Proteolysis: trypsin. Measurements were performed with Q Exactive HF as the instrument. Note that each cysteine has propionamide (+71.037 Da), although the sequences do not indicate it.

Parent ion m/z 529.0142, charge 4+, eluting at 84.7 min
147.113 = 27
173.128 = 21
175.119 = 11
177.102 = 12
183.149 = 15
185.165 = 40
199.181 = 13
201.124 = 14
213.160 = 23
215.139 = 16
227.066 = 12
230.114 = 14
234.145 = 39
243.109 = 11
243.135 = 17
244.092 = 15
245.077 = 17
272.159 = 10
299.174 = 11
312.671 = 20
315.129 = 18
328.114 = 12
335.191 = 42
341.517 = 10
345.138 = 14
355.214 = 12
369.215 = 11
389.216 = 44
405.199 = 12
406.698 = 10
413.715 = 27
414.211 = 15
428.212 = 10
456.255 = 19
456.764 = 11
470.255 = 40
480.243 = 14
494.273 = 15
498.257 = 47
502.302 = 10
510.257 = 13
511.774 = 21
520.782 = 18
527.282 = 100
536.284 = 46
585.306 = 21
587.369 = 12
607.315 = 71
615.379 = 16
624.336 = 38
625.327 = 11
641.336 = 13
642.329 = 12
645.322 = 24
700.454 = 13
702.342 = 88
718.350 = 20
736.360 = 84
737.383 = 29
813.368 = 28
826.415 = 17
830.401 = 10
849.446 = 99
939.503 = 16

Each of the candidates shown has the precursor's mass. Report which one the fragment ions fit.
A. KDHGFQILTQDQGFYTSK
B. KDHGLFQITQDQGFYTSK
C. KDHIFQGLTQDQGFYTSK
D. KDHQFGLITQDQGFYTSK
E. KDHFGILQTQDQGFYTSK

Candidate C. Matches (b and y ions) = 13 for A, 13 for B, 15 for C, 13 for D and 11 for E.

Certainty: very high
Peak annotations:
| m/z | ion |
|---|---|
| 147.113 | y1 |
| 234.145 | y2 |
| 272.159 | int GLT |
| 299.174 | int QGL |
| 335.191 | y3 |
| 345.138 | int TQD |
| 405.199 | b7-NH3²⁺ |
| 406.698 | y7-H2O²⁺ |
| 413.715 | b7²⁺ |
| 470.255 | b8²⁺ |
| 480.243 | y4-H2O |
| 494.273 | b4 |
| 498.257 | y4 |
| 511.774 | b9-H2O²⁺ |
| 520.782 | b9²⁺ |
| 641.336 | b5 |
| 642.329 | b11²⁺ |
| 645.322 | y5 |
| 702.342 | y6 |
| 813.368 | y7-NH3 |
| 826.415 | b7 |
| 830.401 | y7 |
| 939.503 | b8 |
Likely interfering peptide: IVEANPLLEAFGNAK (3+, m/z 529.29): b2 213.160, y4 389.216, b5 527.282, y5 536.284, y6 607.315, b6 624.336, y7 736.360, y8 849.446